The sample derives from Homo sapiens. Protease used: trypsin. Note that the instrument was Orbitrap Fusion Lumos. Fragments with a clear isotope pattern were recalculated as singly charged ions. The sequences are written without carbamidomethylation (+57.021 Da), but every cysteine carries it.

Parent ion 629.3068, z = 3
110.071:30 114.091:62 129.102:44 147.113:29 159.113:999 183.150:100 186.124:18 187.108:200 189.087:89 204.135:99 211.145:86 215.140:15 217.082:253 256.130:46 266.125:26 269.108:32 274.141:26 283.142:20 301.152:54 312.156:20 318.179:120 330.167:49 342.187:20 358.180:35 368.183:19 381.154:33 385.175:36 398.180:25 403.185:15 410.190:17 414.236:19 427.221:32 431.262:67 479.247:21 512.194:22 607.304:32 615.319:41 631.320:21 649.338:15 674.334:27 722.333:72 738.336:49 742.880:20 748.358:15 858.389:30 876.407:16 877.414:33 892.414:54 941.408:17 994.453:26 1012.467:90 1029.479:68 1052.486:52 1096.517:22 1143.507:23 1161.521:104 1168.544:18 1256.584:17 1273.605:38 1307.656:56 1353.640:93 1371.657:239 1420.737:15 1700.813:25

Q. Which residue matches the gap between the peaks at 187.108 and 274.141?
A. The peaks are 87.033 apart, matching serine (S) with residue mass 87.032.

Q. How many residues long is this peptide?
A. 16 residues.

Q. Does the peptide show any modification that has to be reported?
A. Modified: yes (dioxidation on W12).

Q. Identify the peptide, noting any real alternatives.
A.
#1 SVSELPIMHQDW[Dioxidation]LNGK (90%)

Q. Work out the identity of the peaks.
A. Imm-H 110.071, y1-H2O 129.102, y1 147.113, a2 159.113, int(LP-CO) 183.150, y2-H2O 186.124, b2 187.108, int(SE-CO) 189.087, y2 204.135, int(LP) 211.145, int(SE) 217.082, b3-H2O 256.130, int(HQ) 266.125, int(MH) 269.108, b3 274.141, y3-NH3 301.152, int(SEL-H2O) 312.156, y3 318.179, int(SEL) 330.167, int(PIM) 342.187, int(HQD) 381.154, b4-H2O 385.175, b4 403.185, y4-NH3 414.236, int(SELP) 427.221, y4 431.262, int(PIMH) 479.247, int(MHQD) 512.194, int(PIMHQ) 607.304, y5 649.338, int(PIMHQD) 722.333, y7 892.414, y8 1029.479, y10-NH3 1256.584, y10 1273.605, y11-NH3 1353.640

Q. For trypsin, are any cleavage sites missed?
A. There are none.

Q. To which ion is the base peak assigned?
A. m/z 159.113 represents a2, namely the first 2 residues (SV), charge 1+, minus CO.

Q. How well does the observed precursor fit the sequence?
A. The calculated m/z equals 629.3086; accordingly, the error equals -2.9 ppm.